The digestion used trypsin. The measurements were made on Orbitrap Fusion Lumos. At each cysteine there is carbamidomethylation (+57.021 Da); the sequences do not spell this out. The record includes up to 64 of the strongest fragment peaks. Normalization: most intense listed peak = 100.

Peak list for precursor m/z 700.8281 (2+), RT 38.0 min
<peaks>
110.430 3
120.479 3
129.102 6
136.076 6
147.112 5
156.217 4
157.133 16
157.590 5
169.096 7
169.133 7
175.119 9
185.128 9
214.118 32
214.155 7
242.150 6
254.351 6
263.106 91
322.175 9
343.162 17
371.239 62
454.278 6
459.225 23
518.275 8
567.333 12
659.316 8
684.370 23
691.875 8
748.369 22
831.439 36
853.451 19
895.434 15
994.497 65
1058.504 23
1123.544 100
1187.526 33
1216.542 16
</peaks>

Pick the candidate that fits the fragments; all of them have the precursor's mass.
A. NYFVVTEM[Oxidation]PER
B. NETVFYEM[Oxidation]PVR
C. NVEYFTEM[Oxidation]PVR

Select C (NVEYFTEM[Oxidation]PVR).

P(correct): 0.99
Assignments: y1 = 175.119, y3 = 371.239, y4 = 518.275, y6 = 748.369, y7 = 895.434, y8 = 1058.504, y9 = 1187.526, b2 = 214.118, b3 = 343.162, y4-CH4SO = 454.278, y6-CH4SO = 684.370, y7-CH4SO = 831.439, y8-CH4SO = 994.497, y9-CH4SO = 1123.544, immonium Y = 136.076